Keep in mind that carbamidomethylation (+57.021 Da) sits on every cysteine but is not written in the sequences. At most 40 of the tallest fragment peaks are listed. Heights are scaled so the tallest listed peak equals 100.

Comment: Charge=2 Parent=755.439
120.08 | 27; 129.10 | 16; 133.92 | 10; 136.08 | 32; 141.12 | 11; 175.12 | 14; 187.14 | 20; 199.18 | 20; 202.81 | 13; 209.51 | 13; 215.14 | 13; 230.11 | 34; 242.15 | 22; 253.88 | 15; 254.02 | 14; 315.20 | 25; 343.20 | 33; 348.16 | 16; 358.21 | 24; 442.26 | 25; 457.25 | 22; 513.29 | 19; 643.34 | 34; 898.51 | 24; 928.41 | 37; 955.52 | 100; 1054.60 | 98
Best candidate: ITGALVGSALGLYFK (fairly high, 90%)
Modifications: none; Formula: C72H116N16O19; Intensity explained: 64%; Precursor neutral mass: 1508.863 Da; Order not shown by the fragments: I1-T2, G3-A4, S8-L12, Y13-K15
Ions assigned: immonium F 120.08 | y(1)-H2O+ 129.10 | immonium Y 136.08 | a(2)+ 187.14 | b(2)+ 215.14 | internal TGA 230.11 | internal GAL 242.15 | a(4)+ 315.20 | b(4)+ 343.20 | y(3)+ 457.25 | y(8)+ 898.51 | y(9)+ 955.52 | y(10)+ 1054.60

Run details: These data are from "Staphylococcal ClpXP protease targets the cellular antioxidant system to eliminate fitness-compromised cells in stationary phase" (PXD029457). Organism: Staphylococcus aureus. Digestion was done with trypsin. The instrument was Orbitrap Fusion Lumos.